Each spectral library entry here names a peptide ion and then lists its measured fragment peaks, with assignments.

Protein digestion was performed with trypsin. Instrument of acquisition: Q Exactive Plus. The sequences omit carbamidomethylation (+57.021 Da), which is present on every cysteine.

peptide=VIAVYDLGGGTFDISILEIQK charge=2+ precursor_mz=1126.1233
[159.077,4] (internal GT)
[171.113,4] (internal AV)
[185.165,7] (a2)
[213.160,17] (b2)
[258.145,6] (y2-NH3)
[275.171,5] (y2)
[284.197,38] (b3)
[355.270,9] (a4)
[378.165,6] (internal VYD)
[383.265,13] (b4)
[388.256,7] (y3)
[449.204,9] (internal AVYD)
[517.299,11] (y4)
[562.286,6]
[630.382,20] (y5)
[661.355,14] (b6)
[675.370,4]
[743.467,6] (y6)
[774.440,6] (b7)
[830.411,4]
[830.499,26] (y7)
[943.580,10] (y8)
[1046.550,4] (b11)
[1058.613,11] (y9)
[1090.558,4]
[1121.683,4]
[1205.681,19] (y10)
[1306.730,8] (y11)
[1363.754,19] (y12)
[1403.716,5] (b14-H2O)
[1420.766,41] (y13)
[1459.763,4]
[1477.789,100] (y14)
[1590.872,26] (y15)
[1705.906,33] (y16)
[1849.938,4]
[1868.971,39] (y17)
[2233.218,6]
[2251.202,15]
[2253.170,5]
Probability correct: 0.99